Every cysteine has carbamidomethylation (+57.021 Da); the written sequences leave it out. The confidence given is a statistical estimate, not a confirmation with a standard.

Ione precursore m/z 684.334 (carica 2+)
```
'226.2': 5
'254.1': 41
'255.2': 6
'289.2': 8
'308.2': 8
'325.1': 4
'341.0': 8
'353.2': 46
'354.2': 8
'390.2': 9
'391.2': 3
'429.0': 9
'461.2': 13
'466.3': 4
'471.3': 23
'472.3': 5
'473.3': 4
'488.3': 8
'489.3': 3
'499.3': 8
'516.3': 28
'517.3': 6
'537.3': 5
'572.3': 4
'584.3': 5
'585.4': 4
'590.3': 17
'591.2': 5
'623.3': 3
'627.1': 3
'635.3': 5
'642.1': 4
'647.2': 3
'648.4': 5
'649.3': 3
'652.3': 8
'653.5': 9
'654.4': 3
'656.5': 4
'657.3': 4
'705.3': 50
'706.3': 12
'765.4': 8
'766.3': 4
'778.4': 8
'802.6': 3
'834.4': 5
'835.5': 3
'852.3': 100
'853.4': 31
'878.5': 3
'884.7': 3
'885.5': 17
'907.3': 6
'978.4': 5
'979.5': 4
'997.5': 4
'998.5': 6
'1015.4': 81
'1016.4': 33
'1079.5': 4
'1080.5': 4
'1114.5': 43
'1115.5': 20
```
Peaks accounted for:
y3	289.2
y4	390.2
y5	461.2
y6	590.3
y7	705.3
y8	852.3
y9	1015.4
y10	1114.5
b2	254.1
b3	353.2
b4	516.3
b6	778.4
b7	907.3
b8	978.4
b9	1079.5
y6-H2O	572.3
y8-H2O	834.4
y9-H2O	997.5
y9-NH3	998.5
a2	226.2
a4	488.3
a5	635.3
b4-NH3 or y9-H2O^2	499.3
b3 M+1	354.2
y4 M+1	391.2
b4 M+1	517.3
y6 M+1	591.2
y7 M+1	706.3
y8-H2O M+1	835.5
y8 M+1	853.4
b8 M+1	979.5
y9 M+1	1016.4
b9 M+1	1080.5
y10 M+1	1115.5
Possible sequences:
1. [Delta:H(2)C(2)]-INVYFDEATGGR	medium, 80%
Measured neutral mass: 1366.653 Da

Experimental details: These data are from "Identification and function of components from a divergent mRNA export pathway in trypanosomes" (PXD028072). Sample from Trypanosoma cruzi Dm28c. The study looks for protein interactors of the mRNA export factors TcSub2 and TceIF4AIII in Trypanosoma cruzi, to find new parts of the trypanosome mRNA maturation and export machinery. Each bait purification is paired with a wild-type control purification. Conditions of this sample: strain: Dm28c; treatment: pull-down bait TcSub2. The peptides come from proteins digested with trypsin. The peptides were measured on LTQ Orbitrap XL ETD. Fragment masses are of low resolution, good to about 0.5 m/z.